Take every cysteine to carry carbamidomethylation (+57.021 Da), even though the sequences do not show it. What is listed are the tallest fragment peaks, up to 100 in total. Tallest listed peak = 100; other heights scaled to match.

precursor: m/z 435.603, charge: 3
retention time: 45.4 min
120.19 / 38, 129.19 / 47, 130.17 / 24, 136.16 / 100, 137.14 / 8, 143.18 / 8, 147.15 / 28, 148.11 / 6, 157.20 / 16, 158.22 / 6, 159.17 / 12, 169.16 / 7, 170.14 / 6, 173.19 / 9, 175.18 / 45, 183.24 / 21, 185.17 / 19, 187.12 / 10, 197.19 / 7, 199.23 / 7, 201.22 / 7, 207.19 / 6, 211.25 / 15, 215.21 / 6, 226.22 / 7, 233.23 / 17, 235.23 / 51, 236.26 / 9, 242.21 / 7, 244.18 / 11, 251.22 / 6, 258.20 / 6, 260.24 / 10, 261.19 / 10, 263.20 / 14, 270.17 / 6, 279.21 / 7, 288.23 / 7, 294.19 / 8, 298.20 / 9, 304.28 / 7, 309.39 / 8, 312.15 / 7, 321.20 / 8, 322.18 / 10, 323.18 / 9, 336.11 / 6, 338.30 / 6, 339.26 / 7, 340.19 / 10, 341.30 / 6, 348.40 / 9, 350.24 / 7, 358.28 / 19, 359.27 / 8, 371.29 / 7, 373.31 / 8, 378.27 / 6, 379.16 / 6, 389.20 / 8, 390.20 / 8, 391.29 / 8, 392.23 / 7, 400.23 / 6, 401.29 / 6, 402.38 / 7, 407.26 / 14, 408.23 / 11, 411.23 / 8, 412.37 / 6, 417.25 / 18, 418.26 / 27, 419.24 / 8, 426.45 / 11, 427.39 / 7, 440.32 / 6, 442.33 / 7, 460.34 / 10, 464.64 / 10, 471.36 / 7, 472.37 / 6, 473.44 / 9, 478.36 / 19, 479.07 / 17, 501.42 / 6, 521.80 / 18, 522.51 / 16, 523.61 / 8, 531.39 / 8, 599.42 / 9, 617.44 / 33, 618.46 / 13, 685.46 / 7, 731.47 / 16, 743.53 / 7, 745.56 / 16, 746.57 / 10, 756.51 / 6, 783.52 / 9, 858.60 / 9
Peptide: YVSPIKPLFIK [secure, 99%]
Molecular formula: C66H105N13O14; Calculated mass: 1303.7904 Da; Intensity explained: 37%; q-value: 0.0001; Protein: JmjC domain-containing protein (A0A913Y2M2); Protein positions: 65-75; Precursor neutral mass: 1303.787 Da
Matched peaks: immonium Y 136.16, a2 235.23, y1-18 129.19, immonium F 120.19, y5 617.44, y1 147.15, y8^2 478.36, y9^2 521.80, y6 745.56, b2 263.20, y3 407.26, y5 13C 618.46, a3 322.18, y6 13C 746.57, y2 260.24, y7 858.60, y5^2 309.39, y6^2 373.31, b3 350.24, y2-18 242.21

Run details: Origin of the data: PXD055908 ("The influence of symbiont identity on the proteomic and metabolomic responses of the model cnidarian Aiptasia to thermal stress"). Origin (species): Exaiptasia diaphana. Conditions of this sample: material: host tissue fraction (symbionts removed). The proteins had been digested by trypsin. The peptide ions were fragmented by HCD; the mass spectrometer was Orbitrap Fusion Lumos. Fragment masses are of low resolution, good to about 0.5 m/z.